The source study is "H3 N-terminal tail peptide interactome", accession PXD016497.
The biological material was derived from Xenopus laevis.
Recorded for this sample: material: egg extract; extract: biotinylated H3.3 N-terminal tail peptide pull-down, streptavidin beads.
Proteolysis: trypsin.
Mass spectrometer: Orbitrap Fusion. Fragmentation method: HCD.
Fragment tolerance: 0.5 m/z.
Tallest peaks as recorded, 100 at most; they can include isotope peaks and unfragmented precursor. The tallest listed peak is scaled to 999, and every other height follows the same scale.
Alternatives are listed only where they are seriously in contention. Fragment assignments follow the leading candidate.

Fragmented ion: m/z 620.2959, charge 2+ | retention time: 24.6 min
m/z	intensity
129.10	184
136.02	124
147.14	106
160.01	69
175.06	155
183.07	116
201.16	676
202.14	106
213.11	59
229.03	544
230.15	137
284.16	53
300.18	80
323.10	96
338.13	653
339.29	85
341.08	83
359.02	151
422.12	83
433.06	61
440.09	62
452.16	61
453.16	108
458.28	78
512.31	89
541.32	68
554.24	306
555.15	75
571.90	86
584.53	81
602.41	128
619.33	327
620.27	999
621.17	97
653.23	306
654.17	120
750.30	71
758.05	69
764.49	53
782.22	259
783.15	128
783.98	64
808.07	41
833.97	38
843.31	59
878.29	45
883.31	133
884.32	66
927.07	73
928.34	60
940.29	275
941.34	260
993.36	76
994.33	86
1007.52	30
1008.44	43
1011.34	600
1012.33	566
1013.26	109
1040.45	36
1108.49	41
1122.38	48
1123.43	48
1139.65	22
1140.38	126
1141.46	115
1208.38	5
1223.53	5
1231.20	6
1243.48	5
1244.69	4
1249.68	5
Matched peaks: y1 +R at 175.06; y2 +Y at 338.13; y3 +D at 453.16; y4 +T at 554.24; y5 +V at 653.23; y6 +E at 782.22; y7 +T at 883.31; y8 +G at 940.29; y9 +A at 1011.34; y10 +E at 1140.38; b2 +VE at 229.03; b3 +A at 300.18; b5 +GT at 458.28; y9-H2O at 993.36; y9-NH3 at 994.33; y10-H2O at 1122.38; b5-H2O at 440.09; a2 at 201.16; Imm-Y at 136.02; y4 13C at 555.15; y5 13C at 654.17; y6 13C at 783.15; y10 13C at 1141.46
Plausible peptides:
1. VEAGTEVTDYR: near certain
Modified residues: none
Molecular formula: C52H82N14O21
Precursor error: -0.5 ppm
Cleavages seen: 10 of 10
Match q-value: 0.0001
Neutral mass: 1238.577 Da
Order not fixed by the main ion series: none